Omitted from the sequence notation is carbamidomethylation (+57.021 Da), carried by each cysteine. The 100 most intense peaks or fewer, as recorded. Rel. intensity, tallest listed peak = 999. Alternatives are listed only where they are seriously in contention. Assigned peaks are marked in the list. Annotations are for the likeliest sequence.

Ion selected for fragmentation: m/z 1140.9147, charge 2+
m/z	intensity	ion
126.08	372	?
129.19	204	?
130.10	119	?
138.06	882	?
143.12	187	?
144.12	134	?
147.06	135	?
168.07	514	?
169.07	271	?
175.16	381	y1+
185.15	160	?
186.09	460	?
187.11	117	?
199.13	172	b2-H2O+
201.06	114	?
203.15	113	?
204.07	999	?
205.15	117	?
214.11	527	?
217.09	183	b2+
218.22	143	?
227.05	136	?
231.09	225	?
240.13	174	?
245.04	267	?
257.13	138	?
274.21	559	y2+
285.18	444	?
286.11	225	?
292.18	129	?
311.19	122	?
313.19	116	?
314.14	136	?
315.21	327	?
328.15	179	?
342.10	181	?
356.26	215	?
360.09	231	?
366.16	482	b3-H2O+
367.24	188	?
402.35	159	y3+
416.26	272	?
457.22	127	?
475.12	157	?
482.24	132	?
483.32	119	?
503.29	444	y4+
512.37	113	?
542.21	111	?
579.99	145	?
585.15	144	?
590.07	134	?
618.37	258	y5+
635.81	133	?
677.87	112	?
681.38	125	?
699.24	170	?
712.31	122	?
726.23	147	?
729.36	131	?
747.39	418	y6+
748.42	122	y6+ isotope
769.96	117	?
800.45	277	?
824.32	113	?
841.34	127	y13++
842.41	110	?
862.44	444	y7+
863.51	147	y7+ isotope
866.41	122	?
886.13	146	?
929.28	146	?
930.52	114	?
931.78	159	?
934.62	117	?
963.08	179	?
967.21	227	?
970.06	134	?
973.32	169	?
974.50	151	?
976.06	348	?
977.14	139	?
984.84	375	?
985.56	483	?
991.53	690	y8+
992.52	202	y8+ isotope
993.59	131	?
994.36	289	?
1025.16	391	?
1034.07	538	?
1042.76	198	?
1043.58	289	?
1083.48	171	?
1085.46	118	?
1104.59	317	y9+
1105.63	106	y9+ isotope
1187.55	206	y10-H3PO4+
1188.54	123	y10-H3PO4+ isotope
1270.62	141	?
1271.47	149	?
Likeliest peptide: ESS[Phospho]ESTNT[Phospho]T[Phospho]IEDEDTKVR (speculative, 15%); ESS[Phospho]EST[Phospho]NTT[Phospho]IEDEDTKVR (speculative, 15%); ESS[Phospho]ES[Phospho]T[Phospho]NTTIEDEDTKVR (speculative, 10%); ESS[Phospho]EST[Phospho]NT[Phospho]TIEDEDTKVR (speculative, 10%); something else (tentative, 50%)

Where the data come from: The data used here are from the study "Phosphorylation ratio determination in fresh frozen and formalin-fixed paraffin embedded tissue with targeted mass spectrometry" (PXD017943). The sample material stems from Homo sapiens. Instrument of acquisition: Orbitrap Fusion Lumos. Fragments were measured at unit resolution, so match them within 0.5 m/z.